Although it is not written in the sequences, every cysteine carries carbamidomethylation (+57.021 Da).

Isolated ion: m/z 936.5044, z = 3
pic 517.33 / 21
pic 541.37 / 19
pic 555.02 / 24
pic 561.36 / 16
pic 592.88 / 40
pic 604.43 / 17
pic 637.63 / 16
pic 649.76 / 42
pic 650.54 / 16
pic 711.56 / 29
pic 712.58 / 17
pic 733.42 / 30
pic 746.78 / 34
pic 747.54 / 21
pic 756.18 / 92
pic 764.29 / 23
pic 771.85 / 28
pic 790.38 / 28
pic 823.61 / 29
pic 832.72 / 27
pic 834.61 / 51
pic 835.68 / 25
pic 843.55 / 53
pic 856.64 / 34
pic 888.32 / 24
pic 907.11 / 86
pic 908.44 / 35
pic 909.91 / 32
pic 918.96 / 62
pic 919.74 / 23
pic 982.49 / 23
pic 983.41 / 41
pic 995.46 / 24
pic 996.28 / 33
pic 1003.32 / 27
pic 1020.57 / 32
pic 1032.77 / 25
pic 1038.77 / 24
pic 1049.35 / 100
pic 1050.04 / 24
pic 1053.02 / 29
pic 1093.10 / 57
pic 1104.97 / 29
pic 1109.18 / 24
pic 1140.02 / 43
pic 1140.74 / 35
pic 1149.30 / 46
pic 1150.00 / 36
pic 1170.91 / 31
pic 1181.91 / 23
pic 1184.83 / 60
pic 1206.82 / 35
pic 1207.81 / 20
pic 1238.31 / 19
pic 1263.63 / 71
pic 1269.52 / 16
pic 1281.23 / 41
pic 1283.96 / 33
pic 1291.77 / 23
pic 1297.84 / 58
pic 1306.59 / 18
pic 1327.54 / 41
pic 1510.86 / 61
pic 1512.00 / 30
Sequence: R[Label:13C(6)15N(4)]VSPFFVPMLIPDMATGQVSIDLGAK[Label:13C(6)15N(2)]
Reliability: 90%
Formula: C115[13C]12H205N25[15N]6O35S2
Intensity explained: 45%
Bond coverage: 12 of 25
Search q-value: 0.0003
Precursor neutral mass: 2806.491 Da
Order not shown by the fragments: R1-F6, P8-L10, P12-A15, G17-V19, S20-I21
Assignments:
  592.88 b10^2
  649.76 y13^2 or b11^2
  711.56 y7
  712.58 y7+i
  756.18 y15^2
  843.55 b7
  856.64 b15^2
  907.11 b16^2
  983.41 y19^2
  995.46 y10
  1032.77 y20^2
  1049.35 b19^2
  1149.30 b21^2
  1184.83 b10
  1206.82 b22^2
  1263.63 b23^2
  1291.77 b24^2
  1297.84 b11
  1327.54 b25^2
  1510.86 y15
  1512.00 y15+i

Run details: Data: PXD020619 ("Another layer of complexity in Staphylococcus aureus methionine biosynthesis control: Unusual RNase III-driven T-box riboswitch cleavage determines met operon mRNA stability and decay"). The sample originates from Staphylococcus aureus subsp. aureus str. Newman. Recorded for this sample: strain: Newman; material: cells; medium: chemically defined medium without methionine; treatment: methionine addition after methionine deprivation; dose: 10 mM methionine. Protein cleavage by trypsin. Fragments were measured at unit resolution, so match them within 0.5 m/z.